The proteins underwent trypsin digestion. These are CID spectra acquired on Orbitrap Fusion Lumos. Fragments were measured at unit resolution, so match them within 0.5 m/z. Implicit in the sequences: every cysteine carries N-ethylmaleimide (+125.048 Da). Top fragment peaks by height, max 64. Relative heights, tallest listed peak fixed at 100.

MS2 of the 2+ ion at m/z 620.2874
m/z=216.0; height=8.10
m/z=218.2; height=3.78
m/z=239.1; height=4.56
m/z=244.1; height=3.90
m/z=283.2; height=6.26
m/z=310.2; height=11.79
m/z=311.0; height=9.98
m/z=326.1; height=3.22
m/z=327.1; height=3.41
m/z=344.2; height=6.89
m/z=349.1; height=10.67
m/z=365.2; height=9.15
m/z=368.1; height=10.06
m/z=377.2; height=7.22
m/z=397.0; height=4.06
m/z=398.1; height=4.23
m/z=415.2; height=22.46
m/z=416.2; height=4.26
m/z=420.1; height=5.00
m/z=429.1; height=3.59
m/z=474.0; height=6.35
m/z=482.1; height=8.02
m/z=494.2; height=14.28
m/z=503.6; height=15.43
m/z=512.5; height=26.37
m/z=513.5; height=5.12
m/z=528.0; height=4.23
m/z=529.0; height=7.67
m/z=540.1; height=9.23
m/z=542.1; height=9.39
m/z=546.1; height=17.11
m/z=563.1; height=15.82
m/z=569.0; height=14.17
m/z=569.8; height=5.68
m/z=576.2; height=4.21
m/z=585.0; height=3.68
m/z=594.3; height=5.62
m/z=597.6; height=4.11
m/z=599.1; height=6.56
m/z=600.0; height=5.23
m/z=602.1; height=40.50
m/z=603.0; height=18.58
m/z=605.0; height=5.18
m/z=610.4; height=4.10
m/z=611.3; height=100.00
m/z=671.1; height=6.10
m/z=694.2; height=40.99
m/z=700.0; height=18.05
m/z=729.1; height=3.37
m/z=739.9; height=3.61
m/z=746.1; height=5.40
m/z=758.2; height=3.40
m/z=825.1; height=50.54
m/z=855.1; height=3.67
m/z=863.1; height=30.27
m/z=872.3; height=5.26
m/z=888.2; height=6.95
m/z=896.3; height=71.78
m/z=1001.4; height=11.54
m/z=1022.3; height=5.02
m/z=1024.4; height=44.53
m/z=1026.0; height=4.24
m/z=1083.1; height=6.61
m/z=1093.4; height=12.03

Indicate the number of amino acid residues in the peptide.
Residues: 11.

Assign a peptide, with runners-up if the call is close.
NTQAMAEEFAK [99%]

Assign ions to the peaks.
218.2 (y2+); 365.2 (y3+); 494.2 (y4+); 694.2 (y6+); 825.1 (y7+); 896.3 (y8+); 1024.4 (y9+); 563.1 (y10++); 216.0 (b2+); 344.2 (b3+); 415.2 (b4+); 546.1 (b5+); 746.1 (b7+); 1022.3 (b9+); 1093.4 (b10+); 326.1 (b3-H2O+); 327.1 (b3-NH3+); 397.0 (b4-H2O+); 398.1 (b4-NH3+); 528.0 (b5-H2O+); 529.0 (b5-NH3+); 599.1 (b6-H2O+); 729.1 (b7-NH3+); 611.3 (p-H2O++); 416.2 (b4+ M+1)